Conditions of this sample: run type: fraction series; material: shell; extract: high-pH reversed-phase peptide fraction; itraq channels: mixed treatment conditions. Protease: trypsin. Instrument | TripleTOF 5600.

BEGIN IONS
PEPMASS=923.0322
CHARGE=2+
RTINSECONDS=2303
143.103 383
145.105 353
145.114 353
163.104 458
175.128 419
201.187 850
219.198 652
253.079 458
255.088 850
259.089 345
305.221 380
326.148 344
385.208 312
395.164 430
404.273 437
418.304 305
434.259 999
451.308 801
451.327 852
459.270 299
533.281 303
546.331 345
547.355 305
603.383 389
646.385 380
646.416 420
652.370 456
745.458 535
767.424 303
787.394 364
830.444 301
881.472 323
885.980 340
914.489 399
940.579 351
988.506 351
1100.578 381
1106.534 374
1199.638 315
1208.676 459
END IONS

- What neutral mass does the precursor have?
  1844.050 Da, obtained as 2 × (m/z − 1.00728).

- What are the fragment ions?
  451.33 (y1 +K[iTRAQ8plex]), 767.42 (y4 +DNS), 914.49 (y5 +F), 1100.58 (y6 +W), 1199.64 (y7 +V), 434.26 (b1 +[iTRAQ8plex]-E), 547.36 (b2 +I), 646.42 (b3 +V)

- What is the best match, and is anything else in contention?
  [iTRAQ8plex]-EIVVWFDNSK[iTRAQ8plex], confident, 99%